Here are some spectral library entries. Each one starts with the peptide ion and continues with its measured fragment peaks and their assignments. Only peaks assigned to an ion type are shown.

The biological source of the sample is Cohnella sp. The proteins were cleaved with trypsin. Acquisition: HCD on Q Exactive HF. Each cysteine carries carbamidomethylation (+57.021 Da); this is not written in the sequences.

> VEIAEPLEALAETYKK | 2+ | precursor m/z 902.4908
129.1029  6.5 y1-H2O;
136.0760  4.5 imm. Y;
147.1131  6.8 y1;
183.1501  4.6 int PL-CO;
185.1292  8.7 int IA;
201.0877  6.4 int AE;
201.1235  12.6 a2;
211.1449  4.1 int PL;
215.1397  4.0 int EI-CO;
229.1188  53.1 b2;
243.1352  3.3 int EI;
298.1403  5.7 int AEP;
314.1721  15.4 int EIA;
342.2030  26.3 b3;
385.2453  4.5 a4;
411.2248  6.3 int IAEP;
413.2398  21.2 b4;
443.2146  8.1 int EIAE;
514.2875  6.2 a5;
539.3191  7.8 y4;
542.2827  12.2 b5;
631.8549  23.3 y11++;
668.3618  4.1 y5;
687.3721  6.2 y12-H2O++;
696.3706  4.8 y12++;
731.8896  5.7 y13++;
739.3963  8.7 y6;
788.4352  10.5 y14++;
852.4851  6.7 y7;
923.5253  10.1 y8;
1052.5573  7.3 y9;
1165.6444  5.6 y10;
1244.6846  3.5 y11-H2O;
1262.7000  100.0 y11;
1391.7440  15.5 y12;
1462.7788  19.2 y13;
1575.8510  4.3 y14
Confidence: 99%

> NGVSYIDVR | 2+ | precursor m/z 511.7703
112.0875  4.8 imm. R-NH3;
136.0761  21.2 imm. Y;
144.0772  14.2 a2;
158.0933  5.7 y1-NH3;
172.0723  57.7 b2;
175.1197  36.0 y1;
223.1082  6.7 int SY-CO;
251.1040  6.3 int SY;
253.1305  4.8 b3-H2O;
254.1141  14.9 b3-NH3;
271.1409  40.2 b3;
274.1880  69.4 y2;
341.1471  6.6 b4-NH3;
389.2144  9.1 y3;
502.3064  14.6 y4;
665.3661  21.3 y5;
752.3956  100.0 y6;
851.4604  16.6 y7;
908.4887  5.0 y8
Confidence: 99%

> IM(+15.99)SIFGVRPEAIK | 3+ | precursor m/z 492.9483
102.0554  8.3 imm. E;
120.0812  100.0 imm. F;
129.1025  46.5 y1-H2O;
130.0862  21.2 y1-NH3;
147.1129  41.0 y1;
197.1288  6.7 b2-CH4SO;
260.1959  5.9 y2;
261.1271  11.5 b2;
331.2330  8.5 y3;
471.6153  7.5 p-CH4SO+++;
508.7965  8.8 y9++;
608.8563  31.2 y11++;
650.3754  14.6 y12-CH4SO++;
682.3743  20.9 y12++;
869.5134  6.6 y8;
1016.5856  11.2 y9
Confidence: 99%